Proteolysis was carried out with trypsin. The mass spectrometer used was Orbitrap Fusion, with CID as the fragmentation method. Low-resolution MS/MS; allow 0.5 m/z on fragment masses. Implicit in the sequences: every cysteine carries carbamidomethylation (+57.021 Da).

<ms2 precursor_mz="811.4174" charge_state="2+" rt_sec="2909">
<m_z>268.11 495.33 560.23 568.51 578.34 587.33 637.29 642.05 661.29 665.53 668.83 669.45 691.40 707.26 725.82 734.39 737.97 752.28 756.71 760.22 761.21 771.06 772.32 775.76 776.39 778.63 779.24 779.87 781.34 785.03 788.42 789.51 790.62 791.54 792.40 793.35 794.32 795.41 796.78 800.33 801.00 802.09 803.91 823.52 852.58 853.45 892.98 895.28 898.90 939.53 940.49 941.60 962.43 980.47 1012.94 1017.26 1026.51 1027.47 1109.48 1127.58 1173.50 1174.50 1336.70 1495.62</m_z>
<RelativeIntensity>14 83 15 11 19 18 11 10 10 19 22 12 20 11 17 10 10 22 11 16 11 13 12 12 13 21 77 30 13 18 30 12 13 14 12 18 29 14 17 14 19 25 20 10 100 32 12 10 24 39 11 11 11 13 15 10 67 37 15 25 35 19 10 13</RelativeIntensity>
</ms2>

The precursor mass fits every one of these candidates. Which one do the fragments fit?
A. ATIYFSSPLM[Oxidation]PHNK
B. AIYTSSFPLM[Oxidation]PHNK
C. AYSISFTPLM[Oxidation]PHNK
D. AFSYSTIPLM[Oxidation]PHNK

Option A: ATIYFSSPLM[Oxidation]PHNK. Count of matched b and y ions: 14 for A, 9 for B, 8 for C and 7 for D.

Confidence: 0.99
Interpreted peaks:
- b3-H2O, 268.11
- y4, 495.33
- b5-H2O, 578.34
- y10 2+, 587.33
- y11 2+, 668.83
- y7, 852.58
- y7 M+1, 853.45
- y8, 939.53
- y8 M+1, 940.49
- b9, 980.47
- y9, 1026.51
- y9 M+1, 1027.47
- b10-H2O, 1109.48
- b10, 1127.58
- y10, 1173.50
- y10 M+1, 1174.50
- y11, 1336.70